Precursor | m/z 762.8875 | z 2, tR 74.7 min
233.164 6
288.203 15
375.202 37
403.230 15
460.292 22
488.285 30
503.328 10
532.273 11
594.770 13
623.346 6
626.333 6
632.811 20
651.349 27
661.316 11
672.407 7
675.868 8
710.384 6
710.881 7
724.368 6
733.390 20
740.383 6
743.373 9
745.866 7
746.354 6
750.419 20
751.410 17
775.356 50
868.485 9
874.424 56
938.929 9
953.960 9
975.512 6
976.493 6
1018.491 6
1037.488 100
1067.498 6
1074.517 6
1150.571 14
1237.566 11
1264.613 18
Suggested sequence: FINIYVNEEDIR
Match probability: 99%
Precursor mass error: -1.0 ppm
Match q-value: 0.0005
Neutral mass: 1523.760 Da
Peak assignments: a2 233.16 | y2 288.20 | b3 375.20 | y3 403.23 | a4 460.29 | b4 488.29 | y4 532.27 | y10 2+ 632.81 | b5 651.35 | y5 661.32 | b6-NH3 733.39 | b6 750.42 | y6 775.36 | y7 874.42 | y8 1037.49 | y9 1150.57 | b10 1237.57 | y10 1264.61

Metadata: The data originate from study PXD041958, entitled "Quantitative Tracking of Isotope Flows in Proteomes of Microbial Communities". Sample details: organism: acid mine drainage microbial community; material: biofilm; time: time point 0; setting: laboratory bioreactor, 40 °C, aerobic. Protein cleavage by trypsin. Measured on LTQ Orbitrap Velos (CID).